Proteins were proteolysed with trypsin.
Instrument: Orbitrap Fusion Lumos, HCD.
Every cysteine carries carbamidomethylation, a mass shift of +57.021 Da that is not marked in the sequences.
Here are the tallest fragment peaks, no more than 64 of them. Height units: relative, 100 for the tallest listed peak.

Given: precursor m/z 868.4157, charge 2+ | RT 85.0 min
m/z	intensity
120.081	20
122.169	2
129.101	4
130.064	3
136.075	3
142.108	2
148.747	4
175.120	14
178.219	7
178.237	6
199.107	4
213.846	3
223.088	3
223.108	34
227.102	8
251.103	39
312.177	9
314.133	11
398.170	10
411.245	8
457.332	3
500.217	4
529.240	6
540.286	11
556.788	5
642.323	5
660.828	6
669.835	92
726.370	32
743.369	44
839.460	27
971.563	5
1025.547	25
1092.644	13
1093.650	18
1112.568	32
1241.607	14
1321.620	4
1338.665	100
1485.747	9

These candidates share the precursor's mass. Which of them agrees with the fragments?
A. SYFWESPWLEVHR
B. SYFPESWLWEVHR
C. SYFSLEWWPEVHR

Answer: B, SYFPESWLWEVHR. b and y ions that find a matching peak: 11 for A, 16 for B and 10 for C.

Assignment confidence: 99%
Explained peaks: 1338.665 -> y10; 669.835 -> y10²⁺; 743.369 -> y11²⁺; 251.103 -> b2; 223.108 -> a2; 1112.568 -> y8; 726.370 -> y5; 839.460 -> y6; 1025.547 -> y7; 120.081 -> F immonium; 175.120 -> y1; 1241.607 -> y9; 540.286 -> y4; 314.133 -> int PES; 398.170 -> b3; 1485.747 -> y11; 312.177 -> y2; 227.102 -> int PE; 411.245 -> y3; 660.828 -> y10-H2O²⁺; 556.788 -> y8²⁺; 500.217 -> int PESW; 1321.620 -> y10-NH3; 199.107 -> int PE-CO; 136.075 -> Y immonium